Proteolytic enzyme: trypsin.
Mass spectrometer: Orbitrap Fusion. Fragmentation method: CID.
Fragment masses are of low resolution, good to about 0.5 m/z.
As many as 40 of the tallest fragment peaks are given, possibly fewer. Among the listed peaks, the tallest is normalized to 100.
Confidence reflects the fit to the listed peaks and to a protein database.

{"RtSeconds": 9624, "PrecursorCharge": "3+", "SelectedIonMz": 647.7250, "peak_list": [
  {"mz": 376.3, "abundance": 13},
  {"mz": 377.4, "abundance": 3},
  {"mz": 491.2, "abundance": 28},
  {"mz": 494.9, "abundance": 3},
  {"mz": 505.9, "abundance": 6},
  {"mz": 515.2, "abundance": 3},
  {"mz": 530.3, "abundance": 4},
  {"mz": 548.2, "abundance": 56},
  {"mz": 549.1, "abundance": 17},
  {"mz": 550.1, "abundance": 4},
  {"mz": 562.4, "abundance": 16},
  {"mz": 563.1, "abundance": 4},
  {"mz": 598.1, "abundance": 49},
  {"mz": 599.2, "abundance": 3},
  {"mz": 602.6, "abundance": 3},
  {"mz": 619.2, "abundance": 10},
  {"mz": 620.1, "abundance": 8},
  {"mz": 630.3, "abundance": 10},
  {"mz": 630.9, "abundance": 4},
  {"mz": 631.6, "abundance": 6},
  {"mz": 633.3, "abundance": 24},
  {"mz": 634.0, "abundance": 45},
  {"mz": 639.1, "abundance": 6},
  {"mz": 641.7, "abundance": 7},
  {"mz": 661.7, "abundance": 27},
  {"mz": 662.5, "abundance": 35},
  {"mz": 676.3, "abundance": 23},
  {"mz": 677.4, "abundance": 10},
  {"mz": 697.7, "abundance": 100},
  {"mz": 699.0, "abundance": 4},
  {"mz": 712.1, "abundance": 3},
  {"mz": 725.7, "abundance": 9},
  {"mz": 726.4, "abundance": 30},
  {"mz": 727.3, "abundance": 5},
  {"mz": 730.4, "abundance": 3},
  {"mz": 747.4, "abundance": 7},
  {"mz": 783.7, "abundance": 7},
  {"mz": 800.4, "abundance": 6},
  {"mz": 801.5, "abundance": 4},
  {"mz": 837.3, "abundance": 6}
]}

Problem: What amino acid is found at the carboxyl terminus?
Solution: K = lysine.

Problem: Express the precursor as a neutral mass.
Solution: 1940.153 Da, i.e. (m/z − 1.00728) × 3.

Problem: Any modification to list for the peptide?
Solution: Yes. Modification(s): a TMT 6/10/11-plex tag on the N-terminus and a TMT 6/10/11-plex tag on K15.

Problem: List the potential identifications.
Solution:
1. [TMT6plex]-LWSLAPLLAAGAGDK[TMT6plex] - 0.99

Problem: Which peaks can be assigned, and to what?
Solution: 697.7 (b_12^2) | 548.2 (y_3) | 598.1 (b_9^2) | 726.4 (b_13^2) | 491.2 (y_2) | 661.7 (b_11^2) | 633.3 (b_10^2) | 676.3 (y_5) | 549.1 (y_3 iso1) | 562.4 (b_8^2 or y_10-H2O^2) | 376.3 (y_1) | 677.4 (y_5 iso1) | 619.2 (y_4) | 747.4 (y_6) | 505.9 (b_7^2) | 530.3 (y_3-H2O) | 377.4 (y_1 iso1)

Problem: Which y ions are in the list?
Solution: y1, y2, y3, y4, y5 and y6.

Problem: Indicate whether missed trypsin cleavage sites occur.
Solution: None.

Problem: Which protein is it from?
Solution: ADP-ribosylhydrolase ARH3 (PAPYR_9262, A0ABQ8UEB0), residues 627 to 641.